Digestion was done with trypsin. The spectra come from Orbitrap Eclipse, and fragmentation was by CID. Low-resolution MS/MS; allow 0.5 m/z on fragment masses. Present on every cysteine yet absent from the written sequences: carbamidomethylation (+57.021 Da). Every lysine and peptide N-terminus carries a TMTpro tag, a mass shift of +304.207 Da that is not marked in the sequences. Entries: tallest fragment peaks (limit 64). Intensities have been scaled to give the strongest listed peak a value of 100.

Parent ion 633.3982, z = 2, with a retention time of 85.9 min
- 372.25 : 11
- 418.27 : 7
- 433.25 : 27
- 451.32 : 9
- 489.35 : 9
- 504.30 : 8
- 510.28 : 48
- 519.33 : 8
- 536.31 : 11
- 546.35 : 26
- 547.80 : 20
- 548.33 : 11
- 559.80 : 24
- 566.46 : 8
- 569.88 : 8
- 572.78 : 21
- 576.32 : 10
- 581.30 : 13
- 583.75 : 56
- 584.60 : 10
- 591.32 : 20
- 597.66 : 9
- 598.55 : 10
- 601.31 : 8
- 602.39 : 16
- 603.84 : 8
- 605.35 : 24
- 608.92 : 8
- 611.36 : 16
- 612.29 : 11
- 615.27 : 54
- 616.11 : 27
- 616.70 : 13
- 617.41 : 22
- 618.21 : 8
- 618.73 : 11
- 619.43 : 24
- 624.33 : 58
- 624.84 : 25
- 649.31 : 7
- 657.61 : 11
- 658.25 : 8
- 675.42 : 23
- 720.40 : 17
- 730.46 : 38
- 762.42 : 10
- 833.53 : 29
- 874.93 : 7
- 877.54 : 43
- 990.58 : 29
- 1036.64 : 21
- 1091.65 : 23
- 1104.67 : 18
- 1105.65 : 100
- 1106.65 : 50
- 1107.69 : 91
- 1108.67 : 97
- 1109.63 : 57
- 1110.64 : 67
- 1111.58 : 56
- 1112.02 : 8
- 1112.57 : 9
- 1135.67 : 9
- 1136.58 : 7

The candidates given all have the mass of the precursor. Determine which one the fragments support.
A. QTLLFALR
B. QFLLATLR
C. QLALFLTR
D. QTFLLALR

QLALFLTR, listed as C.

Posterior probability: 0.99
Fragment annotation:
ion	m/z
y4	536.31
y5	649.31
y6	720.40
y7	833.53
b1	433.25
b2	546.35
b3	617.41
b4	730.46
b5	877.54
b6	990.58
b7	1091.65
y3-NH3	372.25
y4-NH3	519.33
parent-H2O++	624.33